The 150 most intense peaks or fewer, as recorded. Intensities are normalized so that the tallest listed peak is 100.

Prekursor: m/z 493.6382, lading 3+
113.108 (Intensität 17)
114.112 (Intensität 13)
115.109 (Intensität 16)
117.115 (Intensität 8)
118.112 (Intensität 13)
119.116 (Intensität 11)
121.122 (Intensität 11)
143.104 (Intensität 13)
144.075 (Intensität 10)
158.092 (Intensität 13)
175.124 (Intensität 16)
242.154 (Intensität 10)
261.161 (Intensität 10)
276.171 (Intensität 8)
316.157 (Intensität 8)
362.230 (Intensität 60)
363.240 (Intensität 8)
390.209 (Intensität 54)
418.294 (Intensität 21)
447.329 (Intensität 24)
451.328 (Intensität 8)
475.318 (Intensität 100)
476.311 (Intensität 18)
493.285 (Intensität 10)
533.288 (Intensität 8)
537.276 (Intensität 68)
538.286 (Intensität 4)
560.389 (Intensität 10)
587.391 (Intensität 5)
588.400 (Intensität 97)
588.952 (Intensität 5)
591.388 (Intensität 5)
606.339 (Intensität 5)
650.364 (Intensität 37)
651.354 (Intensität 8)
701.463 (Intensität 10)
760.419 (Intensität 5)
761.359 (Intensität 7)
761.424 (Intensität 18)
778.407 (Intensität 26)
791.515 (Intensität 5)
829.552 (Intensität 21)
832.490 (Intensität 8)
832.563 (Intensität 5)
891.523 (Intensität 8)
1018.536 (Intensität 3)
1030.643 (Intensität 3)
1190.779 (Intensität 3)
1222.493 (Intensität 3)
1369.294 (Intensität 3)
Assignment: [iTRAQ8plex]-GILLQLFGGTR
Probability: 99%
Modifications: an iTRAQ 8-plex tag on the N-terminus; Molecular formula: C61[13C]7H115N18[15N]O17; Mass error: +0.3 ppm; Explained intensity: 72%; Cleavages seen: 8 of 10; Protein match: DNA replication licensing factor MCM4 (MCM4, P33991); Neutral mass: 1477.893 Da; Residues whose order the peaks leave open: T10-R11
Labelled peaks: 113.108 -> reporter; 114.112 -> reporter; 115.109 -> reporter; 117.115 -> reporter; 118.112 -> reporter; 119.116 -> reporter; 121.122 -> reporter; 158.092 -> y1-NH3; 261.161 -> internal LF; 276.171 -> y2; 316.157 -> y3-NH3; 362.230 -> b1; 390.209 -> y4; 447.329 -> a2; 475.318 -> b2; 537.276 -> y5; 588.400 -> b3; 650.364 -> y6; 760.419 -> y7-H2O; 778.407 -> y7; 829.552 -> b5

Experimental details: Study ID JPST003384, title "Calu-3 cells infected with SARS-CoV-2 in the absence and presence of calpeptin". The sample material stems from Homo sapiens. Sample details: strain: Calu-3; material: cells. The protein sample was treated with trypsin for digestion. Tandem mass spectra were obtained on TripleTOF 5600.